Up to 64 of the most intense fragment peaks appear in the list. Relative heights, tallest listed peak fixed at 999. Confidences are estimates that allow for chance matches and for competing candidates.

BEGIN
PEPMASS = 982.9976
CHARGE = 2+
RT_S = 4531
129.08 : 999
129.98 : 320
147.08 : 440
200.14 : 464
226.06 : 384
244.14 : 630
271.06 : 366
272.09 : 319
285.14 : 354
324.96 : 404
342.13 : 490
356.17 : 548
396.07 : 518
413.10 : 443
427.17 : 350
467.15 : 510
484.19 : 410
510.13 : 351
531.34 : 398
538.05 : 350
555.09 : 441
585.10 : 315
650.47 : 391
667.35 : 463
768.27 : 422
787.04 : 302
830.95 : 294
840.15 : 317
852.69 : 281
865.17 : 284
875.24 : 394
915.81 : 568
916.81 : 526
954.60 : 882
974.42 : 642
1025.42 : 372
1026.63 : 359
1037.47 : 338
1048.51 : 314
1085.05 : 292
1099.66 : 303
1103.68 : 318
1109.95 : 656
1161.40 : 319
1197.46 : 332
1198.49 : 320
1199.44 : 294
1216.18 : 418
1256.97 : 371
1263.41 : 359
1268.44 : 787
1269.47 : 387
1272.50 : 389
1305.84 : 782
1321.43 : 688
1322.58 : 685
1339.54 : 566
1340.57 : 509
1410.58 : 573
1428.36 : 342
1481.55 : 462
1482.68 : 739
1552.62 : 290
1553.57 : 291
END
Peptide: QAAAAAAAAATAAWTGTNFTK
Match probability: 99%
Alternatives: -
Modifications: none
Elemental formula: C86H133N25O28
Calculated monoisotopic mass: 1963.9752 Da
Backbone bonds with an ion: 13 of 20
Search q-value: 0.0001
Neutral mass: 1963.981 Da
Order not shown by the fragments: Q1-A2, T11-A12, W14-T15, G16-T20
Peak labels:
y1 +K	147.08
y6	667.35
y8 +WT	954.60
y9 +A	1025.42
y11 +TA	1197.46
y12 +A	1268.44
y13 +A	1339.54
y14 +A	1410.58
y15 +A	1481.55
y16 +A	1552.62
b2 +QA	200.14
b3 +A	271.06
b4 +A	342.13
b5 +A	413.10
b6 +A	484.19
b7 +A	555.09
y1-H2O	129.08
b5-NH3	396.07
b6-NH3	467.15
y7 or b10	768.27
y12 13C	1269.47
y13 13C	1340.57
y16 13C	1553.57

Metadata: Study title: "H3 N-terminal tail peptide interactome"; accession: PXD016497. The biological source of the sample is Xenopus laevis. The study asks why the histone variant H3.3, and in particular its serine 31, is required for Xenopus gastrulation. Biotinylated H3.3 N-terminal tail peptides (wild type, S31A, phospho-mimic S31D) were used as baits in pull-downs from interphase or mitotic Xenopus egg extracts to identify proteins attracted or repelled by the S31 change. The protein sample was treated with trypsin for digestion. These are HCD spectra acquired on Orbitrap Fusion. Fragment m/z values are accurate only to about 0.5.